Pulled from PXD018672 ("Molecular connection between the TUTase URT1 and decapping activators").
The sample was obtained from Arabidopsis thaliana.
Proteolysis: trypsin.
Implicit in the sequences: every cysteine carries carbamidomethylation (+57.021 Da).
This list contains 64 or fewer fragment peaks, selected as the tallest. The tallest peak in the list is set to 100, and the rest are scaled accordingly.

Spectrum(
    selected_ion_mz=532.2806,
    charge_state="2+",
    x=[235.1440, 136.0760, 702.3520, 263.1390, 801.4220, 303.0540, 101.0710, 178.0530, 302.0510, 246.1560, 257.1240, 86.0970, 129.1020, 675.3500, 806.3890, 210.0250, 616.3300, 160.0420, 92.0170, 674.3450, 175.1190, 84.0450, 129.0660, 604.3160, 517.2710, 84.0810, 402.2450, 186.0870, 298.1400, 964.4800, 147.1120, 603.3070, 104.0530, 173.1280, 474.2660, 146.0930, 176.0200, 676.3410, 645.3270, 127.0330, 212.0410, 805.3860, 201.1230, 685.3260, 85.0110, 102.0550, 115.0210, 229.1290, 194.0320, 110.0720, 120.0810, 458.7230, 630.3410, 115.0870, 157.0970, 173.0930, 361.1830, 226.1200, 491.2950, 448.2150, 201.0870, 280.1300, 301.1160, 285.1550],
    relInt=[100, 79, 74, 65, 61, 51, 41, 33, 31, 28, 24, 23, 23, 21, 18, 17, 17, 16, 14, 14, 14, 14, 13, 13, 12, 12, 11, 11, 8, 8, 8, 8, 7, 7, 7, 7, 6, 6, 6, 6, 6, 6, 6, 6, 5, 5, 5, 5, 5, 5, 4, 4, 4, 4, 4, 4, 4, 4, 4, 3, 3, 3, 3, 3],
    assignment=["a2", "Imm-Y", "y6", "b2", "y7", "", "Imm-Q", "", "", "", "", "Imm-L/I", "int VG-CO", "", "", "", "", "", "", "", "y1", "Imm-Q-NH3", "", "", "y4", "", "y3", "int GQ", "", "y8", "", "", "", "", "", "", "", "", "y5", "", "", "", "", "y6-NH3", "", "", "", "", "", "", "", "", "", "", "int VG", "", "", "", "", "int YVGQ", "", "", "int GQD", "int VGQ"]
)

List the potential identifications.
VYVGQDINR
Estimated confidence: highly likely
Close rivals: VYVGQDLNR (less likely)
I/L variants: identical fragment masses.

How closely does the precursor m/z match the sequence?
Using the theoretical m/z of 532.2802, one obtains an error of +0.8 ppm.

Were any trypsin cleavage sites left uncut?
No site was missed.